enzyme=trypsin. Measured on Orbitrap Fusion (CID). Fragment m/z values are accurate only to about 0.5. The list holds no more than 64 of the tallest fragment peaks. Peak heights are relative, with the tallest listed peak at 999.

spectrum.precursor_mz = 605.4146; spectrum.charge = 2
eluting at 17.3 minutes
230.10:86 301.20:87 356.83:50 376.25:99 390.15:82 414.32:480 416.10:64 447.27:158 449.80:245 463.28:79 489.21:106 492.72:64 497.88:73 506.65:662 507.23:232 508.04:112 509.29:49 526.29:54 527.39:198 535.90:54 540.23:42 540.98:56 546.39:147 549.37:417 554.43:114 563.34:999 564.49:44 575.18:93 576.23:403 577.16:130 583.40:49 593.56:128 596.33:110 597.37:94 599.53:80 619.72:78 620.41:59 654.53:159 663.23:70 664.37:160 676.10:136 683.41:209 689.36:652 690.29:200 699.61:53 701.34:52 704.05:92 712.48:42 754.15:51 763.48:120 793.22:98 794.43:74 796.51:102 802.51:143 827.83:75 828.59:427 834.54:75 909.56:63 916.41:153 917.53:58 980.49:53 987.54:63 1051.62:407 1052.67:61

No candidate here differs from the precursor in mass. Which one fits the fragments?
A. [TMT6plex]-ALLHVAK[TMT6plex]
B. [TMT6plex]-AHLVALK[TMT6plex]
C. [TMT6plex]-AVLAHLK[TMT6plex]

Choose A, [TMT6plex]-ALLHVAK[TMT6plex]. Matched b and y fragment ions: 12 for A, 5 for B and 5 for C.

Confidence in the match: secure, 99%
Interpreted peaks:
301.20	b1
376.25	y1
414.32	b2
447.27	y2
527.39	b3
546.39	y3
596.33	precursor-H2O^2
664.37	b4
683.41	y4
763.48	b5
796.51	y5
834.54	b6
909.56	y6